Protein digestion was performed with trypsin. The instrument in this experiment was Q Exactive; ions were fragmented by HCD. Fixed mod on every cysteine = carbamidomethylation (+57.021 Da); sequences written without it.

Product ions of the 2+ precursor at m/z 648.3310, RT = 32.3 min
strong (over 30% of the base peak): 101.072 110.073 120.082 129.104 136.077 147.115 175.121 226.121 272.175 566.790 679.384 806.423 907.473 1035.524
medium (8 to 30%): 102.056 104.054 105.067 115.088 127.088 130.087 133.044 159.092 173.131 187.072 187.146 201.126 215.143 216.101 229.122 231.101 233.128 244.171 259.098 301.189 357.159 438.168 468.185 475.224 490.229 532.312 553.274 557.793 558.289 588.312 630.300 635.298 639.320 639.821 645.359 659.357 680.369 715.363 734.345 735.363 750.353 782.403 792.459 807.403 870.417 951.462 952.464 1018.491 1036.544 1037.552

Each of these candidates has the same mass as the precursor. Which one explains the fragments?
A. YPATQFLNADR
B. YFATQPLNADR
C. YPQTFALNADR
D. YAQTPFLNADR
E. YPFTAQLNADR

Answer: C

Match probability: 0.99
Annotation: 101.07 = Imm-Q, 120.08 = Imm-F, 136.08 = Imm-Y, 175.12 = y1, 233.13 = a2, 475.22 = y4, 490.23 = b4, 557.79 = y10-H2O^2, 566.79 = y10^2, 588.31 = y5, 639.32 = p-H2O^2, 639.82 = p-NH3^2, 659.36 = y6, 806.42 = y7, 907.47 = y8, 1018.49 = y9-NH3, 1035.52 = y9